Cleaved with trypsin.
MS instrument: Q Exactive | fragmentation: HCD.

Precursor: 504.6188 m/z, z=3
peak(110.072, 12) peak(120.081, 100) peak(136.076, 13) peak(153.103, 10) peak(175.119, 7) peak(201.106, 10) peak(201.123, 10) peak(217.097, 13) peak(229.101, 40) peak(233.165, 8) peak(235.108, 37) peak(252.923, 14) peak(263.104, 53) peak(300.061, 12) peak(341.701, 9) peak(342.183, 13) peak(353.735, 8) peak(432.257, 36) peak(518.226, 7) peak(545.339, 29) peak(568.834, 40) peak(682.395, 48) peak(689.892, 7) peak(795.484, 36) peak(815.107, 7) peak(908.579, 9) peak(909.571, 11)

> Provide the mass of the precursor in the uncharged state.
That works out to 1510.835 Da: (m/z − 1.00728) × 3.

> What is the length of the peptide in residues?
A total of 13 residues.

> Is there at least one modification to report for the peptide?
No reportable modification.

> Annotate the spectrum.
110.07 is Imm-H | 120.08 is Imm-F | 175.12 is y1 | 201.11 is internal-PM-28 | 201.12 is internal-LS | 229.10 is internal-PM | 235.11 is a2 | 263.10 is b2 | 341.70 is y6^2 | 342.18 is internal-LPM | 432.26 is y4 | 545.34 is y5 | 568.83 is y10^2 | 682.40 is y6 | 795.48 is y7 | 908.58 is y8

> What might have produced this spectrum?
FDLPMILHILSGR
Posterior probability: 99%

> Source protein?
Uncharacterized protein (NEMVEDRAFT_v1g207141, A7S5J8), residues 225 to 237.

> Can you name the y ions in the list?
y1, y4, y5, y6, y7, y8 and y10.